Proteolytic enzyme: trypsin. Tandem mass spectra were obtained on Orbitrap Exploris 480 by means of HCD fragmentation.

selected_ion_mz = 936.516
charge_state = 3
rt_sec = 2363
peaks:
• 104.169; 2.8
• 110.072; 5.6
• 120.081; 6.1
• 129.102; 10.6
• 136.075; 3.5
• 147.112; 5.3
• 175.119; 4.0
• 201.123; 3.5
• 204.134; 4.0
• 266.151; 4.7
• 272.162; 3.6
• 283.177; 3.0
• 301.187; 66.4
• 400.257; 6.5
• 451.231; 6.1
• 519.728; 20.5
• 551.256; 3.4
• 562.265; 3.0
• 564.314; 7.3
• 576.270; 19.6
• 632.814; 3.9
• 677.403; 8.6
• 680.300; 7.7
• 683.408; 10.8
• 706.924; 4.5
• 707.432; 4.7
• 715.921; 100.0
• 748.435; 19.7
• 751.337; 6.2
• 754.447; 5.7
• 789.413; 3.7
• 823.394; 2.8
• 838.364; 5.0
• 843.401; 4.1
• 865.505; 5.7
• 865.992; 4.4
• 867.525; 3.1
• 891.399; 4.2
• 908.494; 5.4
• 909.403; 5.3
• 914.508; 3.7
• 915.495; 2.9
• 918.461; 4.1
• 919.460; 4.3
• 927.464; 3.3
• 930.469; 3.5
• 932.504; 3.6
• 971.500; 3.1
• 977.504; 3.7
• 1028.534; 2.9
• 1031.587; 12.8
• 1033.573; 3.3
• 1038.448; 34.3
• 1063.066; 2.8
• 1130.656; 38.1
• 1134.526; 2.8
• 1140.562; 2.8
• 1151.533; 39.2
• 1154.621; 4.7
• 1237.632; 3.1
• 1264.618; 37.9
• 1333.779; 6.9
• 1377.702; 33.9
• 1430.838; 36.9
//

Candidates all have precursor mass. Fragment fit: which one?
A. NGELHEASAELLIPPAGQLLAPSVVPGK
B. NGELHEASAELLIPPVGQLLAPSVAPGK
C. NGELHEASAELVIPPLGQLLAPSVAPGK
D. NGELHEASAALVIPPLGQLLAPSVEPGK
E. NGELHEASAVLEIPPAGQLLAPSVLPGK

Selected: A, NGELHEASAELLIPPAGQLLAPSVVPGK. b and y ions that find a matching peak: 23 for A, 18 for B, 12 for C, 8 for D and 8 for E.

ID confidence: 99%
Annotation: 147.112 -> y1, 204.134 -> y2, 301.187 -> y3, 400.257 -> y4, 683.408 -> y7, 754.447 -> y8, 867.525 -> y9, 1333.779 -> y14, 1430.838 -> y15, 715.921 -> y15^2, 551.256 -> b5, 680.300 -> b6, 751.337 -> b7, 838.364 -> b8, 909.403 -> b9, 1038.448 -> b10, 519.728 -> b10^2, 1151.533 -> b11, 576.270 -> b11^2, 1264.618 -> b12, 632.814 -> b12^2, 1377.702 -> b13, 1063.066 -> b21^2, 129.102 -> y1-H2O, 283.177 -> y3-H2O, 891.399 -> b9-H2O, 266.151 -> int(PPA), 451.231 -> int(LHEA), 564.314 -> int(PPAGQL), 110.072 -> imm(H)